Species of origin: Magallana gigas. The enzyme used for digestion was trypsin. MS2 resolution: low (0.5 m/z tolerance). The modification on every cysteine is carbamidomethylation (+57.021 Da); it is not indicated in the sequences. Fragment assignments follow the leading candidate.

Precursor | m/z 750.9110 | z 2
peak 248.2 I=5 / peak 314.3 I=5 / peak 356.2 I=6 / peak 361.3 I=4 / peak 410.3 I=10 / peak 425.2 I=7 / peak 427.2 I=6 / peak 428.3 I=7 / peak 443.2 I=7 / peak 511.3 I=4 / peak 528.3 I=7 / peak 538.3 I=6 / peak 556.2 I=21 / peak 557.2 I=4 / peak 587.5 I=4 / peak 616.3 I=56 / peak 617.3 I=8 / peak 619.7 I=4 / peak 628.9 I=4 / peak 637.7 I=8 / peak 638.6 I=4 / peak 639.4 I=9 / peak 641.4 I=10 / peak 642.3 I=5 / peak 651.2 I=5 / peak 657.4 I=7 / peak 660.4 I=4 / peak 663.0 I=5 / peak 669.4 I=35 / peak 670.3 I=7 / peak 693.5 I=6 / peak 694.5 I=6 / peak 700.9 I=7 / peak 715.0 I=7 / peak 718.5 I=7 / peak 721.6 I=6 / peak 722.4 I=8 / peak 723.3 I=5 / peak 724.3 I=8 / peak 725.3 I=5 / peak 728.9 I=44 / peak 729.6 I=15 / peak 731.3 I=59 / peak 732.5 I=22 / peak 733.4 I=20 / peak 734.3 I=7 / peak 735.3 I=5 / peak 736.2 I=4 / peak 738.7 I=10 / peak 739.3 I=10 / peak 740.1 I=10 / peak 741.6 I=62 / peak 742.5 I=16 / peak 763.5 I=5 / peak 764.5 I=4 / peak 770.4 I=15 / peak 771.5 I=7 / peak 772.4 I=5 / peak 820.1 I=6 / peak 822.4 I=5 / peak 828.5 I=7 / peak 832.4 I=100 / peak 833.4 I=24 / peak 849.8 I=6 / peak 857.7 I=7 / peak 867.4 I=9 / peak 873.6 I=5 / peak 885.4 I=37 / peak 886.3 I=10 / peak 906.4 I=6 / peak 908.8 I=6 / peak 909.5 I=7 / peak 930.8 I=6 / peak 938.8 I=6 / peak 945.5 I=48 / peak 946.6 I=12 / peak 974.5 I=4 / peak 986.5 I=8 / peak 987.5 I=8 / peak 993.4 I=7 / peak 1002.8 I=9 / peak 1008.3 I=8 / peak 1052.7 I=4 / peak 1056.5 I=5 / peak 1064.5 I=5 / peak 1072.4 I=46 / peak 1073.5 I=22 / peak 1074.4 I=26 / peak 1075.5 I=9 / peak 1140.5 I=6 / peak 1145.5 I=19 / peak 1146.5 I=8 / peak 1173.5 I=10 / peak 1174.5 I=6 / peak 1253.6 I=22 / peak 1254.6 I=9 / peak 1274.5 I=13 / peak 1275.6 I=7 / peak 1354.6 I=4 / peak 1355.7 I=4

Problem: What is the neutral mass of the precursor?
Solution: The value is 1499.807 Da, the product of (m/z − 1.00728) and 2.

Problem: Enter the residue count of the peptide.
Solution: Residue count: 14.

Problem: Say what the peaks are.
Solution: 832.4 is y8; 741.6 is precursor-H2O++; 731.3 is y7; 616.3 is y6; 945.5 is y9; 885.4 is b8; 669.4 is b6; 1074.4 is y10; 833.4 is y8 isotope; 732.5 is y7 isotope; 1253.6 is b12; 556.2 is b5; 1145.5 is y11; 770.4 is b7; 1274.5 is y12; 946.6 is y9 isotope; 886.3 is b8 isotope; 641.4 is a6; 1254.6 is b12 isotope; 1075.5 is y10 isotope; 867.4 is b8-H2O; 617.3 is y6 isotope; 637.7 is y12++; 1146.5 is y11 isotope; 771.5 is b7 isotope; 670.3 is b6 isotope; 528.3 is a5; 1275.6 is y12 isotope; 427.2 is b4; 538.3 is b5-H2O; 1140.5 is b11; 356.2 is b3; 248.2 is y2; 1056.5 is y10-H2O; 1355.7 is b13 isotope; 1354.6 is b13; 557.2 is b5 isotope; 361.3 is y3

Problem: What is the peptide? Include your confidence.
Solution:
  ILEAELTDPSAITK [very strong, 99%]